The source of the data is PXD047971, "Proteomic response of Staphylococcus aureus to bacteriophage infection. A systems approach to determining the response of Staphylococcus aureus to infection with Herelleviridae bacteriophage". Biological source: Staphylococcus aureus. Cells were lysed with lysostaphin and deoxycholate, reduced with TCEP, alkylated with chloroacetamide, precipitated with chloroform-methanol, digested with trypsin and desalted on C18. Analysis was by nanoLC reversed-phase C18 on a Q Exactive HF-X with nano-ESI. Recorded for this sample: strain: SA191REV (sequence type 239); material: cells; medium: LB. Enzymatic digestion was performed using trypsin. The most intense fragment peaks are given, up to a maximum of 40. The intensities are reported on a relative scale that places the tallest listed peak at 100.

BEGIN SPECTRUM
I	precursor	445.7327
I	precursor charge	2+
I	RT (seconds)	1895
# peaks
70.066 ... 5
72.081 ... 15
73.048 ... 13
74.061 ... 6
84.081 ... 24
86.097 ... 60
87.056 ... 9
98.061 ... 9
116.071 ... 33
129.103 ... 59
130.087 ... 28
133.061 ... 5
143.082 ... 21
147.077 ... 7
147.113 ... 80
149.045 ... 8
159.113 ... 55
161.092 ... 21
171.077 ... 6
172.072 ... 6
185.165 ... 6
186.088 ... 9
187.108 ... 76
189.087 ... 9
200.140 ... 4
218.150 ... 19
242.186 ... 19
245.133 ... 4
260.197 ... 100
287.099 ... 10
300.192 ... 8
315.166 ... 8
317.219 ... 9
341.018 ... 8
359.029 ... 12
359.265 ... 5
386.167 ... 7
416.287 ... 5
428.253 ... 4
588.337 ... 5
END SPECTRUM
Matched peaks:
y1 147.113
y1-H2O 129.103
y1-NH3 130.087
Imm-K-NH3 84.081
a2 161.092
y2 218.150
Imm-V 72.081
internal-NGD 287.099
Imm-N 87.056
y3 317.219
b2 189.087
y3-NH3 300.192
internal-NGDV 386.167
Imm-T 74.061
b2-H2O 171.077
y4 416.287
y6 588.337
y2-H2O 200.140
Proposed sequence: STNGDVVAK (secure)
Mods: none | Molecular formula: C36H63N11O15 | Calculated monoisotopic mass: 889.4505 Da | Intensity explained: 40% | Backbone bonds with an ion: 6 of 8 | Taxon: Staphylococcus aureus | Precursor neutral mass: 889.451 Da